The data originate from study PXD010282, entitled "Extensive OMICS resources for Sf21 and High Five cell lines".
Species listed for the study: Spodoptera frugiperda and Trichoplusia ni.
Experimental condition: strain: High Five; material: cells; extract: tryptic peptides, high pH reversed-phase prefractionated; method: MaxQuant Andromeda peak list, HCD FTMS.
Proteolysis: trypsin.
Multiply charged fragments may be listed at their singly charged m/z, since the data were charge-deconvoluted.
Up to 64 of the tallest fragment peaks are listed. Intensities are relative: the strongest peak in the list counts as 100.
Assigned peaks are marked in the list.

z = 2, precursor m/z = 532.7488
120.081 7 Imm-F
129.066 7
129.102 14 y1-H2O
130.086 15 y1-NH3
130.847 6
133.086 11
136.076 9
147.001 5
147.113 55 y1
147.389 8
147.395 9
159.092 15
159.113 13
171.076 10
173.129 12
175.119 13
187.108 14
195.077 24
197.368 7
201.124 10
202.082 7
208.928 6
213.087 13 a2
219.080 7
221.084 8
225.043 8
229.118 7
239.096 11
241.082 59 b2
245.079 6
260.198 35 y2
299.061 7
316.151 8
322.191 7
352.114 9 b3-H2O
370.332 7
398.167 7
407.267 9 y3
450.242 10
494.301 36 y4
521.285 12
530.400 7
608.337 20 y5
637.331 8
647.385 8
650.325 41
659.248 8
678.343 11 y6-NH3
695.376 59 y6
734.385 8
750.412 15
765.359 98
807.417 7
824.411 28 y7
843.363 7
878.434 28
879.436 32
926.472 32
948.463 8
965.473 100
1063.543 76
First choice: (pyro)-QEESNSFLK
Probability: 99%
Formula: C46H69N11O18
Cleavages seen: 7 of 8
Protein: REPTOR-binding partner isoform X1 (LOC113506387, A0A7E5WX07)
Observed mass: 1063.483 Da
Residues whose order the peaks leave open: Q1-E2